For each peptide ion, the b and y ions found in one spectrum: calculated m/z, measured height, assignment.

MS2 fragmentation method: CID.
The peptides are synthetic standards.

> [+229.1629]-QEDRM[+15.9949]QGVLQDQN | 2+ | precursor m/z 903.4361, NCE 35
358.23	2	b1
487.27	9	b2
504.20	2	y4
602.30	35	b3
602.79	5	y10 2+
617.29	4	y5
651.84	7	b9 2+
716.36	13	y6
724.83	2	y12 2+
758.40	4	b4
773.38	100	y7
837.41	13	b12 2+
1033.49	2	b6
1189.58	5	b8
1204.57	15	y10
1302.67	7	b9
1319.60	4	y11

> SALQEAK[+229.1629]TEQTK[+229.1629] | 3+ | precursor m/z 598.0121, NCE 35
272.16	4	b3
303.19	3	y3 2+
376.28	28	y1
400.22	8	b4
418.24	3	y5 2+
477.32	45	y2
479.28	49	b7 2+
529.26	12	b5
529.81	54	b8 2+
605.38	100	y3
632.39	30	y7 2+
658.36	45	b10 2+
696.91	32	y8 2+
708.88	13	b11 2+
734.42	17	y4
760.94	12	y9 2+
817.48	8	y10 2+
835.47	26	y5
957.56	4	b7
1058.60	1	b8
1187.65	4	b9

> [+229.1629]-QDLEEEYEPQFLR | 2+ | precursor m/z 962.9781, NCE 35
358.23	10	b1
435.27	3	y3
473.26	53	b2
586.34	13	b3
660.38	100	y5
715.38	29	b4
789.43	9	y6
844.42	28	b5
952.49	15	y7
973.47	23	b6
1081.53	21	y8
1136.53	20	b7
1210.57	25	y9
1265.57	97	b8
1339.62	16	y10
1452.70	52	y11
1490.68	6	b10
1567.73	18	y12
1637.75	4	b11
1750.84	9	b12

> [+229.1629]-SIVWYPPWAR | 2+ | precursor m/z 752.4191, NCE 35
246.16	1	y2
317.20	22	b1
430.29	42	b2
432.24	2	y3
529.35	66	b3
594.32	1	y9 2+
626.34	83	y5
715.43	57	b4
789.40	41	y6
878.50	100	b5
975.48	71	y7
1072.60	1	b7
1074.55	48	y8
1187.64	19	y9
1258.68	4	b8
1329.72	9	b9

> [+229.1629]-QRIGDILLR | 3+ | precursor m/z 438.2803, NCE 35
175.12	13	y1
257.69	8	y4 2+
288.20	4	y2
342.72	2	b4 2+
358.23	3	b1
400.26	100	y7 2+
401.29	13	y3
456.78	10	b6 2+
513.32	42	b7 2+
514.37	53	y4
569.86	41	b8 2+
627.41	1	b3
629.40	5	y5
686.42	9	y6
799.46	4	b5
912.55	1	b6
1025.63	2	b7

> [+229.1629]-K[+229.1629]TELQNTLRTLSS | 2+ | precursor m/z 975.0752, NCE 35
389.23	2	y7 2+
563.31	5	y5
566.82	1	y10 2+
586.86	12	b6 2+
587.43	42	b1
631.34	2	y11 2+
637.38	23	b7 2+
676.40	9	y6
688.48	11	b2
693.92	18	b8 2+
771.97	35	b9 2+
777.45	11	y7
817.52	43	b3
822.50	11	b10 2+
879.04	57	b11 2+
891.49	17	y8
922.55	100	b12 2+
930.60	17	b4
1019.55	8	y9
1058.66	15	b5
1132.63	35	y10
1172.70	15	b6
1261.67	10	y11
1273.75	6	b7
1362.72	26	y12
1386.84	8	b8
1542.94	1	b9
1757.07	2	b11

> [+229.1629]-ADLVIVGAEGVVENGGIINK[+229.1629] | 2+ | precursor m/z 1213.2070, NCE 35
376.28	8	y1
416.23	35	b2
490.32	14	y2
529.32	28	b3
603.40	18	y3
628.39	64	b4
716.49	3	y4
729.41	1	y12 2+
741.47	63	b5
773.51	5	y5
830.53	17	y6
840.54	87	b6
842.98	4	y15 2+
897.56	34	b7
944.57	27	y7
968.60	28	b8
1063.11	2	y19 2+
1073.62	37	y8
1097.64	59	b9
1154.66	20	b10
1172.68	51	y9
1253.73	42	b11
1271.75	9	y10
1328.77	71	y11
1352.80	34	b12
1457.82	28	y12
1481.84	13	b13
1528.85	27	y13
1585.87	100	y14
1595.88	13	b14
1652.91	4	b15
1684.94	60	y15
1709.93	5	b16
1798.03	36	y16
1823.01	13	b17
1897.10	4	y17
1936.10	10	b18

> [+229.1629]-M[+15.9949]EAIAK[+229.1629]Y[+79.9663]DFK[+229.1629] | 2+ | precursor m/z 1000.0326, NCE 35
376.28	12	y1
377.21	4	b1
506.25	10	b2
523.34	100	y2
577.29	9	b3
619.83	2	y5 2+
638.37	5	y3
655.35	2	y6 2+
690.37	16	b4
711.89	2	y7 2+
738.86	9	b8 2+
747.41	8	y8 2+
761.41	7	b5
811.93	2	y9 2+
812.40	7	b9 2+
881.40	13	y4
1118.66	6	b6
1238.66	11	y5
1309.70	24	y6
1361.69	2	b7
1422.78	7	y7
1476.72	40	b8
1493.82	12	y8
1622.86	1	y9
1623.79	5	b9